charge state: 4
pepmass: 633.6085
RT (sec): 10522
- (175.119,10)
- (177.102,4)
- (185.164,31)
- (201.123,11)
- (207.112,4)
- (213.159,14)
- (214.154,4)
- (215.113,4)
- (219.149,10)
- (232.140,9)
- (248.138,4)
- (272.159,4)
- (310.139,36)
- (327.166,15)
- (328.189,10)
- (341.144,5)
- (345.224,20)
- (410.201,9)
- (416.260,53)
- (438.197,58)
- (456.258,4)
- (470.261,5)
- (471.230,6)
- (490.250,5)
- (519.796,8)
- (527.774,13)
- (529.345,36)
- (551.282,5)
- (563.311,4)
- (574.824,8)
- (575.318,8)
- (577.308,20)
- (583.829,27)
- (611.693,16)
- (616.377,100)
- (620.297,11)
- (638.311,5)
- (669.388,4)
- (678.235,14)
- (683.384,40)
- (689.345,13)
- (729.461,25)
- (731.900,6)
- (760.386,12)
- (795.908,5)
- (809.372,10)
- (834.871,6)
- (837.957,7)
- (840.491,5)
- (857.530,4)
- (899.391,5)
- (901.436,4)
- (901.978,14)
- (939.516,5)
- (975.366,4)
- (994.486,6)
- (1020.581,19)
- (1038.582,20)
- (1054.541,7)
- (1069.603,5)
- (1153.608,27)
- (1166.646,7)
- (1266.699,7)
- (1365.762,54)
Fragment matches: y1 +R = 175.12, y2 +G = 232.14, y3 +I = 345.22, y4 +A = 416.26, y5 +L = 529.35, y6 +S = 616.38, y7 +L = 729.46, y10 +PDQ = 1069.60, y11 +P = 1166.65, y11 2+ = 583.83, b2 +LV = 213.16, b3 +D = 328.19, b10 = 1054.54, b10 2+ = 527.77, b11 +V = 1153.61, b11 2+ = 577.31, b12 +L = 1266.70, b13 +V = 1365.76, b13 2+ = 683.38, b16 2+ +PPD = 837.96, b17 2+ +Q = 901.98, y2-NH3 = 215.11, y8-NH3 = 840.49, y11-H2O 2+ = 574.82, y11-NH3 2+ = 575.32, a2 = 185.16, internal-LS = 201.12, internal-SLA = 272.16, internal-PPD = 310.14, internal-PDQ = 341.14, internal-PPDQ = 438.20, internal-PPDQL = 551.28, internal-PPDQLS = 638.31
Best match: LVDPVGQHAHVLVPPDQLSLAIGR
Conf.: 99%
Modifications: none
Molecular formula: C114H187N33O32
Monoisotopic mass: 2530.4020 Da
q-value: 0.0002
Measured neutral mass: 2530.405 Da

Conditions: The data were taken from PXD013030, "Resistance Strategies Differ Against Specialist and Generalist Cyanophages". The sample: organism: Synechococcus; treatment: uninfected. Digestion enzyme: trypsin. Instrument used: Q Exactive. Fragmentation used: HCD.